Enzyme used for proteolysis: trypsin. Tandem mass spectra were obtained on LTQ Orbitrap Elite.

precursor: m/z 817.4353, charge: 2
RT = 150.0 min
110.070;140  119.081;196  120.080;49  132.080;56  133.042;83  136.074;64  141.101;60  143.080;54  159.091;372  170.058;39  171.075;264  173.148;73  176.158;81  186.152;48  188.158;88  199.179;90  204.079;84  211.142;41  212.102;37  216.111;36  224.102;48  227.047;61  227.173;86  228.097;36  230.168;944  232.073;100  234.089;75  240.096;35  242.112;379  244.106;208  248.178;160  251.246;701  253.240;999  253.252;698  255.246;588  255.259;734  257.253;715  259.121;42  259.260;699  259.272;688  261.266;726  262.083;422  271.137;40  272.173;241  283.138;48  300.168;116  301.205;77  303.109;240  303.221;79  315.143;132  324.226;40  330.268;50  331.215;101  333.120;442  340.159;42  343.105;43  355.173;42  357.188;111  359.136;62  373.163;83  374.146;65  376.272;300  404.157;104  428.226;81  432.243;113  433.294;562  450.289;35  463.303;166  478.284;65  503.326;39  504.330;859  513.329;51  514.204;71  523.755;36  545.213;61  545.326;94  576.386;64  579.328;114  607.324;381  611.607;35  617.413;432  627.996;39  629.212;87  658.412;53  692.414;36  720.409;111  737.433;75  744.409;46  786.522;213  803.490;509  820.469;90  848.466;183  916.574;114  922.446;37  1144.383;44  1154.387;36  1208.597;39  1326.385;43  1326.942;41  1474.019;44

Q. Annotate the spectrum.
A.
376.272 y1 +K[+229.1629]
433.294 y2 +G
504.330 y3 +A
617.413 y4 +I
803.490 y5 +W
916.574 y6 +I
262.083 b2 +TC[+57.0215]
333.120 b3 +A
404.157 b4 +A
514.204 b6-H2O
234.089 a2
271.137 int(AAAG)
303.109 int(C[+57.0215]AA)
315.143 int(AGW)
357.188 int(GWI)
374.146 int(C[+57.0215]AAA)
428.226 int(AGWI)
133.042 imm(C(cam))
159.091 imm(W)
230.168 tag ion

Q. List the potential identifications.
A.
1) TC[+57.0215]AAAGWIWIAGK[+229.1629] | 0.99

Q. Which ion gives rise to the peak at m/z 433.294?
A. m/z 433.294 is labelled y2, which refers to the last 2 residues (GK), charge 1+.

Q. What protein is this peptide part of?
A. Glutathione S-transferase 3, mitochondrial (MGAL_10B073118, A0A8B6FZP1), residues 85 to 97.

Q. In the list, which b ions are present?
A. b2, b3 and b4.

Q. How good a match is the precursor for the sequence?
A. The theoretical value, m/z 817.4397, yields a relative error of -5.4 ppm.